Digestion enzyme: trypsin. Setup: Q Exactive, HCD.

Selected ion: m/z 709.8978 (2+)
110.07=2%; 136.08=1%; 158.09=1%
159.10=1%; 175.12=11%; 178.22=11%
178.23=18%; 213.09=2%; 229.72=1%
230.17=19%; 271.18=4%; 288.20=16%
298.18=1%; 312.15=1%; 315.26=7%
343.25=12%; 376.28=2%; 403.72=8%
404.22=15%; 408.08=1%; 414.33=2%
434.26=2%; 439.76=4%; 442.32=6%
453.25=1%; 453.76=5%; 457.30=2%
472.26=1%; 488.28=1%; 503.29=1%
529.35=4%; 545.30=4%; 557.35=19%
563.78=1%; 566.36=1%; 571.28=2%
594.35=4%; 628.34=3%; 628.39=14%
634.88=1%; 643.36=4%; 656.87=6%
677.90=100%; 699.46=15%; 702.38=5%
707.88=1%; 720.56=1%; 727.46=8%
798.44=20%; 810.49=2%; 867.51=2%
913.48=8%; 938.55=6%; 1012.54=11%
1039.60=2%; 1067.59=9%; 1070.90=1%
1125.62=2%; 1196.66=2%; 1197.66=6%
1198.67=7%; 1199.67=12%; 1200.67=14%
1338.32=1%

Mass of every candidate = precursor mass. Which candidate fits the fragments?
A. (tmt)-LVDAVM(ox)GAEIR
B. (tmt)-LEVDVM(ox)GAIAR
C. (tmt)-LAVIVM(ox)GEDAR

A - (tmt)-LVDAVM(ox)GAEIR.

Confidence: 99%
Identified fragments: 677.90 -> parent-CH4SO++; 798.44 -> y8-CH4SO+; 557.35 -> b3+; 230.17 -> tag ion; 288.20 -> y2+; 699.46 -> a5+; 628.39 -> b4+; 343.25 -> b1+; 175.12 -> y1+; 1012.54 -> y10-CH4SO+; 1067.59 -> b9-CH4SO+; 913.48 -> y9-CH4SO+; 727.46 -> b5+; 315.26 -> a1+; 442.32 -> b2+; 938.55 -> b8-CH4SO+; 545.30 -> y5+; 271.18 -> y2-NH3+; 529.35 -> a3+; 628.34 -> y6-CH4SO+; 867.51 -> b7-CH4SO+; 414.33 -> a2+; 810.49 -> b6-CH4SO+; 488.28 -> y4+; 158.09 -> y1-NH3+